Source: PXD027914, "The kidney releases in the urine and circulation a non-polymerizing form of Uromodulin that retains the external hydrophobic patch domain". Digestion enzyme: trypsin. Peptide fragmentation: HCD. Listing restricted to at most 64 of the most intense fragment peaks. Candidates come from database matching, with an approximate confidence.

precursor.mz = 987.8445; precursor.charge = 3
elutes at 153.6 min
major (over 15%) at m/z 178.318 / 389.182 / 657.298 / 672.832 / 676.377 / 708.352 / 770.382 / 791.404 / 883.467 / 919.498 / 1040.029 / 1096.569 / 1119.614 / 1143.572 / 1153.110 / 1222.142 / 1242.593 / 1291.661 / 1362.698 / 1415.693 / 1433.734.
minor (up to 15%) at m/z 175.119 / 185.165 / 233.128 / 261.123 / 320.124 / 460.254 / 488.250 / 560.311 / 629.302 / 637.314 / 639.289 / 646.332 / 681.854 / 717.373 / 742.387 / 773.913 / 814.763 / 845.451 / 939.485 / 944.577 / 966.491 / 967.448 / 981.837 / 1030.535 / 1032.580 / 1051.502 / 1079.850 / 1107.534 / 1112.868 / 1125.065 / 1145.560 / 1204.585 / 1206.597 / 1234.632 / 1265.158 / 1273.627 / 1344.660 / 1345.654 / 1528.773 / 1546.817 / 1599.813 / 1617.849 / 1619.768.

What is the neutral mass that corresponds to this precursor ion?
The value is 2960.512 Da, the product of (m/z − 1.00728) and 3.

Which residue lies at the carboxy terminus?
That is arginine (R).

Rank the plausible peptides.
FGDLSHILFDQAALAAGDSLKDPAAYVR 99%

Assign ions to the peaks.
y6+ (676.377) | y21++ (1096.569) | y12+ (1291.661) | y13+ (1362.698) | b7+ (770.382) | y14+ (1433.734) | b6+ (657.298) | y7+ (791.404) | y20++ (1040.029) | b13+ (1415.693) | b22++ (1143.572) | b13++ (708.352) | y8+ (919.498) | b12++ (672.832) | b8+ (883.467) | y10+ (1119.614) | y22++ (1153.110) | y12++ (646.332) | b9+ (1030.535) | parent-H2O+++ (981.837) | b14+ (1528.773) | y13++ (681.854) | a7+ (742.387) | y19++ (966.491) | b3+ (320.124) | a6+ (629.302) | y14++ (717.373) | b6-H2O+ (639.289) | y11+ (1234.632) | y15+ (1546.817) | y1+ (175.119) | y15++ (773.913) | b11+ (1273.627) | y24++ (1265.158) | b10+ (1145.560) | y9+ (1032.580) | b12+ 13C (1345.654) | b11++ (637.314) | y16+ (1617.849) | y8++ (460.254) | b12+ (1344.660) | b15+ (1599.813) | y10++ (560.311)

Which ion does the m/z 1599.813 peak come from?
Ion b15+ is the peak at m/z 1599.813: the first 15 residues (FGDLSHILFDQAALA), charge 1+.

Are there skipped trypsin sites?
n = 1; after K21.

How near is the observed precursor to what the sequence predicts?
Expected m/z 987.8417; deviation +2.9 ppm.

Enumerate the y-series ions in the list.
y1, y6, y7, y8, y9, y10, y11, y12, y13, y14, y15, y16, y19, y20, y21, y22 and y24.